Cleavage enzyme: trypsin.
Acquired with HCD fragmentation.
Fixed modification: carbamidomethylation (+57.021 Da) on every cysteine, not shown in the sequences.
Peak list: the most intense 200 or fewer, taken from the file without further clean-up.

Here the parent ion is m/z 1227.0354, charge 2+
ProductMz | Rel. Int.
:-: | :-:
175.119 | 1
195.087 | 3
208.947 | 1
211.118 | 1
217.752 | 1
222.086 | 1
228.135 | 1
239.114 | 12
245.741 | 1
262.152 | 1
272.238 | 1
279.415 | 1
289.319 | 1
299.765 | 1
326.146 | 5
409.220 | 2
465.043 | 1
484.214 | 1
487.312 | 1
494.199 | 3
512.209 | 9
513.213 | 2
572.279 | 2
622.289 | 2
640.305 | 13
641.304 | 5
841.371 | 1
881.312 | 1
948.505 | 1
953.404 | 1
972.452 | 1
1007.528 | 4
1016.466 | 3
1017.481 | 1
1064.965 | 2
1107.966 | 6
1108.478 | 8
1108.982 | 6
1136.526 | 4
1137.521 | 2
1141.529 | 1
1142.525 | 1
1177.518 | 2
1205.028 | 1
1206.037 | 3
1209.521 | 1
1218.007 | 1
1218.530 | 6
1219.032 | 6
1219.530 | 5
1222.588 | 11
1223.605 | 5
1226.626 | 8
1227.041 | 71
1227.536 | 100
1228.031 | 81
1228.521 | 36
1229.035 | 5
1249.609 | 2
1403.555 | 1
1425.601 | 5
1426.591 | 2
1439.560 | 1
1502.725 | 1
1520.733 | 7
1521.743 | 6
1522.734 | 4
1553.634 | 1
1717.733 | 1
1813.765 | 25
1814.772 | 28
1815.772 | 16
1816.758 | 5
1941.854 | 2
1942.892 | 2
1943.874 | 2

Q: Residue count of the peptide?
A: A total of 19 residues.

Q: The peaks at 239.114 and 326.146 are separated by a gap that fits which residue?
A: Measured gap 87.032 versus residue mass 87.032: a match to serine (S).

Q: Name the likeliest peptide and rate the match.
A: THSGEKPYQCEYCLQYFSR
Match confidence: near certain
Other candidates: none

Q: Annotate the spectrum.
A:
| m/z | ion |
|---|---|
| 175.119 | y1+ |
| 211.118 | a2+ |
| 239.114 | b2+ |
| 262.152 | y2+ |
| 326.146 | b3+ |
| 409.220 | y3+ |
| 484.214 | a5+ |
| 494.199 | b5-H2O+ |
| 512.209 | b5+ |
| 513.213 | b5+ isotope |
| 572.279 | y4+ |
| 622.289 | b6-H2O+ |
| 640.305 | b6+ |
| 641.304 | b6+ isotope |
| 1107.966 | y17++ |
| 1136.526 | y8+ |
| 1137.521 | y8+ isotope |
| 1218.530 | prec-NH3++ |
| 1219.032 | prec-NH3++ isotope |
| 1219.530 | prec-NH3++ 2nd isotope |
| 1227.041 | prec++ |
| 1227.536 | prec++ isotope |
| 1228.031 | prec++ 2nd isotope |
| 1425.601 | y10+ |
| 1553.634 | y11+ |
| 1813.765 | y13+ |
| 1814.772 | y13+ isotope |
| 1815.772 | y13+ 2nd isotope |
| 1941.854 | y14+ |

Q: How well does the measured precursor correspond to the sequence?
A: The calculated m/z equals 1227.0361; accordingly, the error equals -0.6 ppm.